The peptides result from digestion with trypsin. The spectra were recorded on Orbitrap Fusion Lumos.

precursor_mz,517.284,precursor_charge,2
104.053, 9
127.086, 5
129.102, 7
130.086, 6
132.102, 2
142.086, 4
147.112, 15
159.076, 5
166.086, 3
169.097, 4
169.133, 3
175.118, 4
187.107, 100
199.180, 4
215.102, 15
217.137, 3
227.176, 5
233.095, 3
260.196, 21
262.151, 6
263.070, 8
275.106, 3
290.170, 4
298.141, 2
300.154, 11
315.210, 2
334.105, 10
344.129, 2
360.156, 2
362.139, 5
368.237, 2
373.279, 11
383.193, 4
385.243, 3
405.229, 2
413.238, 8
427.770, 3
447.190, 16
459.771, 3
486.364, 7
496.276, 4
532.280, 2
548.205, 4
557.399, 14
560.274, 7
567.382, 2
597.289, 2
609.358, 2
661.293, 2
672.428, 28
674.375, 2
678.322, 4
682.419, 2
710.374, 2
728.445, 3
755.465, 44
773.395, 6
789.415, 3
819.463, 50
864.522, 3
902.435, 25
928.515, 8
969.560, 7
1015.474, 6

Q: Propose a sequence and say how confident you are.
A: DVM[Oxidation]DALILK (99%)

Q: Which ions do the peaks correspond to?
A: [(147.112, "y1+"), (260.196, "y2+"), (373.279, "y3+"), (486.364, "y4+"), (557.399, "y5+"), (672.428, "y6+"), (819.463, "y7+"), (459.771, "y8++"), (215.102, "b2+"), (362.139, "b3+"), (548.205, "b5+"), (661.293, "b6+"), (129.102, "y1-H2O+"), (130.086, "y1-NH3+"), (755.465, "y7-CH4SO+"), (427.770, "y8-CH4SO++"), (298.141, "b3-CH4SO+"), (344.129, "b3-H2O+"), (597.289, "b6-CH4SO+"), (710.374, "b7-CH4SO+"), (187.107, "a2+"), (199.180, "internal LI-CO"), (227.176, "internal LI"), (263.070, "internal M[Oxidation]D"), (300.154, "internal DAL"), (334.105, "internal M[Oxidation]DA"), (413.238, "internal DALI"), (447.190, "internal M[Oxidation]DAL"), (104.053, "immonium M")]

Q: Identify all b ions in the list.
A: b2, b3, b5 and b6.

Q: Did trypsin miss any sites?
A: Count: 0.